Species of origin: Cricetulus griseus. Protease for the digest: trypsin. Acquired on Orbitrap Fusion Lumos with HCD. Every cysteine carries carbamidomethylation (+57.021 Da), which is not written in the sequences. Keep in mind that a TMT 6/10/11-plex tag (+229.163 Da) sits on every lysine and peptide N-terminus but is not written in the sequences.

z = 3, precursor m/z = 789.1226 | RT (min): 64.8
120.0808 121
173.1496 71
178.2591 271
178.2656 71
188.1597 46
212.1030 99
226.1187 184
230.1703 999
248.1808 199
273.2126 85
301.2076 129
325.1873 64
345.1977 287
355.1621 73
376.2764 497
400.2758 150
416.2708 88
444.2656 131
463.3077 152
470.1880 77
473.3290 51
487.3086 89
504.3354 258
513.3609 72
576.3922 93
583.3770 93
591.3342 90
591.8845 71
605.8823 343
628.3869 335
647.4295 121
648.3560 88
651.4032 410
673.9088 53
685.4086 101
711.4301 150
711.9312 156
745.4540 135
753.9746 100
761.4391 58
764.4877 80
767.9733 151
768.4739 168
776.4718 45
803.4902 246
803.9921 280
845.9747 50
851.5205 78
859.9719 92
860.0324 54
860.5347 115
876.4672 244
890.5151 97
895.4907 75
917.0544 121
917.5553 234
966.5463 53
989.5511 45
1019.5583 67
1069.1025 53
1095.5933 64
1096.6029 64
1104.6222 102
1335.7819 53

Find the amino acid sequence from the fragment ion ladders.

Taking the precursor at m/z 789.1226 with its charge of 3+, we get a neutral mass of 2364.346 Da.

The y series goes from the C-terminus, and its starting value is water plus a proton (19.018):
y1 376.2764: +357.2586 = K(+229.16)
y2 463.3077: +87.0313 = S
y3 576.3922: +113.0845 = L/I
y4 647.4295: +71.0373 = A
y5 776.4718: +129.0423 = E
y6 890.5151: +114.0433 = N
y7 1019.5583: +129.0432 = E
From: last y ion; to: whole peptide (MH+); difference: 1345.79 = a stretch of undetermined residues

b series, read from the N-terminus, beginning at a proton (1.007):
b1 345.1977: +344.1904 = D with the terminal +229.16
b2 444.2656: +99.0679 = V
b3 591.3342: +147.0686 = F
b4 648.3560: +57.0218 = G
b5 761.4391: +113.0831 = L/I
b6 876.4672: +115.0281 = D
b7 989.5511: +113.0839 = L/I

b 989.5511 plus y 1019.5583 differs from the neutral mass plus two protons by 357.25 = K(+229.16)

Matched to DVFGLDLKENEALSK, 2364.351 Da calc. Note that the steps do not separate L from I.

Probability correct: 0.99
Fragment assignments: [(376.2764, "y1"), (463.3077, "y2"), (576.3922, "y3"), (647.4295, "y4"), (776.4718, "y5"), (890.5151, "y6"), (1019.5583, "y7"), (745.4540, "y9^2+"), (345.1977, "b1"), (444.2656, "b2"), (591.3342, "b3"), (648.3560, "b4"), (761.4391, "b5"), (876.4672, "b6"), (989.5511, "b7"), (673.9088, "b8^2+"), (859.9719, "b11^2+"), (895.4907, "b12^2+"), (416.2708, "a2"), (120.0808, "imm F"), (230.1703, "whole tag")]
Likely also present: AVLDGPAKPNLALNPQEDSLFQK, charge 4, m/z 788.95; its peaks: b2 400.2758, y2 504.3354, b3 513.3609, b4 628.3869, y3 651.4032, b5 685.4086, y4 764.4877, y5 851.5205, y6 966.5463, y7 1095.5933